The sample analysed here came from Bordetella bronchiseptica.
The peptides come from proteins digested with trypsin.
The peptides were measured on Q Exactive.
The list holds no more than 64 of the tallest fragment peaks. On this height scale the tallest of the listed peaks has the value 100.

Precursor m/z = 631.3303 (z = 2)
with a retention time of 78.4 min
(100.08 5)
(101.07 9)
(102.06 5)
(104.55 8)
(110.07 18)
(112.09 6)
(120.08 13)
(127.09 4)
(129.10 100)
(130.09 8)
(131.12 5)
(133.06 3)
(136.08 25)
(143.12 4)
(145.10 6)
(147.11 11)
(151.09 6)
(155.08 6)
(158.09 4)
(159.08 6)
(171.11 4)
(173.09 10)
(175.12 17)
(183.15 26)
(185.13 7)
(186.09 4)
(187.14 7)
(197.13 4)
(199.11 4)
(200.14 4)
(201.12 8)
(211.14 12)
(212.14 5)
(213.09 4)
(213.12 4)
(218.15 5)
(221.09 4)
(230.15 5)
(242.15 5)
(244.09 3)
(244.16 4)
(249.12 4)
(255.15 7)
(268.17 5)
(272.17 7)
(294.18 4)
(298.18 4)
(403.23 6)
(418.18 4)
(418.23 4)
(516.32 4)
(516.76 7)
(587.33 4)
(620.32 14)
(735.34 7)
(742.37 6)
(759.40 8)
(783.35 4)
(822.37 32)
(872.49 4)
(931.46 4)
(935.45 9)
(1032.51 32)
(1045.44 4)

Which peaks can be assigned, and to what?
y1 +R	175.12
y2 +P	272.17
y5 +FSN	620.32
y6 +D	735.34
y7 +S	822.37
y8 +L	935.45
y9 +P	1032.51
y9^2	516.76
b2 +KT	230.15
y1-NH3	158.09
y2-NH3	255.15
b2-H2O	212.14
b2-NH3	213.12
internal PLS	298.18
immonium R-NH3	112.09
immonium F	120.08

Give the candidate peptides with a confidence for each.
  KTPLSDFSNPR, 0.99

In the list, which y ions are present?
y1, y2, y5, y6, y7, y8 and y9.

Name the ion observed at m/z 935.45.
The peak at m/z 935.45 comes from y8, that is, the last 8 residues (LSDFSNPR), charge 1+.

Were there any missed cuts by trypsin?
1 altogether: after K1.